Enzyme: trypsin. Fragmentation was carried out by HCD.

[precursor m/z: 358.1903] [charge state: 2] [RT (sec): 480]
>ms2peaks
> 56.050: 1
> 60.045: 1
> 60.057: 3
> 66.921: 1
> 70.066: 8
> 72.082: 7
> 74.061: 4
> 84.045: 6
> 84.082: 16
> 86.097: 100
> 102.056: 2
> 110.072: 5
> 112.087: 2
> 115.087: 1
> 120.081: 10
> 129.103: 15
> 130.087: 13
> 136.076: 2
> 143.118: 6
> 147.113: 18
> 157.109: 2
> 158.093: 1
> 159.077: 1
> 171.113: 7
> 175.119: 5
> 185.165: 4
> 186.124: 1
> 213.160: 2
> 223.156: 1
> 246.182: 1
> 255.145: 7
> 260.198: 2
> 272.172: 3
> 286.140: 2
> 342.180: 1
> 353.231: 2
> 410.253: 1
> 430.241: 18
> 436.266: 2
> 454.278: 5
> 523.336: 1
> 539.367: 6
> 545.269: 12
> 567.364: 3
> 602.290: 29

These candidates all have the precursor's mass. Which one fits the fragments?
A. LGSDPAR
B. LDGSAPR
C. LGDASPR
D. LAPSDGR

C
Per candidate, the matched b and y ions number 4 for A, 5 for B, 7 for C and 2 for D.

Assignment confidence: 98%
Annotated peaks: {"imm. S": 60.045, "imm. P": 70.066, "imm. L/I": 86.097, "imm. R-NH3": 112.087, "a2": 143.118, "y1-H2O": 157.109, "y1-NH3": 158.093, "internal AS": 159.077, "b2": 171.113, "y1": 175.119, "y2-NH3": 255.145, "y2": 272.172, "b3": 286.140, "y3-NH3": 342.180, "y4": 430.241, "y5": 545.269, "y6": 602.290}